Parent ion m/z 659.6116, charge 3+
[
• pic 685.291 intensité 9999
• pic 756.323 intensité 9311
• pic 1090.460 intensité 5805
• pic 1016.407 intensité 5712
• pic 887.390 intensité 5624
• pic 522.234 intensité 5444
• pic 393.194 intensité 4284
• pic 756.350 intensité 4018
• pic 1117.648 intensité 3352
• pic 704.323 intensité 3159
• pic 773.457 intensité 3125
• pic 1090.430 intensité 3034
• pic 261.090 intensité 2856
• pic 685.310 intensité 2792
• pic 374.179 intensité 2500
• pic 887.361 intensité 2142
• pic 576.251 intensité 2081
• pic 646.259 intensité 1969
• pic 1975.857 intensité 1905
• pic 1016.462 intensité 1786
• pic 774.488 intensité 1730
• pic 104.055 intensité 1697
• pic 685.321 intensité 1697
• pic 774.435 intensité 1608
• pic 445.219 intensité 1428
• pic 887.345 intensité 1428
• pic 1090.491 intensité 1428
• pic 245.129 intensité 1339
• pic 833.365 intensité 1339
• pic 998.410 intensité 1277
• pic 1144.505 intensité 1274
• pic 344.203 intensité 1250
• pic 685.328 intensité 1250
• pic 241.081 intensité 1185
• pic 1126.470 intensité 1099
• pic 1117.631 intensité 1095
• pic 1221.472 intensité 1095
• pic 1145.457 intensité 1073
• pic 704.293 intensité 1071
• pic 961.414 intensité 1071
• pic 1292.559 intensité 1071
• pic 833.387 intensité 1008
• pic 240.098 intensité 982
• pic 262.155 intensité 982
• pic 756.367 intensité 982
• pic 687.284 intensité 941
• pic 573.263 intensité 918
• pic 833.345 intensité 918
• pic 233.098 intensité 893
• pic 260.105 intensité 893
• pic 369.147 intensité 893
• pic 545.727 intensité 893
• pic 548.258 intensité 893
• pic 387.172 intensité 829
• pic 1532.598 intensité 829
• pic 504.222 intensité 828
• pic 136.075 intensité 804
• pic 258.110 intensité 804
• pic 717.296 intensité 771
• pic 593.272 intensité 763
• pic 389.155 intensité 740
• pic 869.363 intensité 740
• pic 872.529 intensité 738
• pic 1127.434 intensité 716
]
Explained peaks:
262.155  y2
393.194  y3
522.234  y4
685.291  y5
756.323  y6
887.361  y7
1016.407  y8
1532.598  y12
261.090  b2
374.179  b3
445.219  b4
576.251  b5
704.323  b6
833.345  b7
961.414  b8
1090.460  b9
1221.472  b10
245.129  y2-NH3
504.222  y4-H2O
869.363  y7-H2O
998.410  y8-H2O
1126.470  y9-H2O
1127.434  y9-NH3
687.284  b6-NH3
233.098  a2
548.258  a5
240.098  int QE-H2O
258.110  int QE
260.105  int MQ
104.055  imm. M
136.075  imm. Y
Sequence: MELAMQEQEMAYEMSR (confident)
Modified residues: none | Elemental formula: C80H129N21O29S4 | Calculated mass: 1975.8148 Da | Precursor mass error: -0.9 ppm | Share of listed intensity explained: 57% | Cleavages seen: 13 of 15 | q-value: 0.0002 | Taxon: Fasciola hepatica | Order not shown by the fragments: M1-E2, S15-R16

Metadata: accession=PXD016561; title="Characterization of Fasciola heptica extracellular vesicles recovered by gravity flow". Organism: Fasciola hepatica. The study characterises the protein cargo of extracellular vesicles released in vitro by adult Fasciola hepatica and isolated by a gravity flow dialysis method, comparing it with vesicles from differential centrifugation, and tests their immunomodulatory effects on murine dendritic cells. The deposited data are a shotgun proteomics identification of the gravity-flow vesicles. Conditions of this sample: material: extracellular vesicles from excretory-secretory products; time: adult stage, 5 h culture; extract: gravity flow dialysis isolation. Protein digestion was performed with trypsin.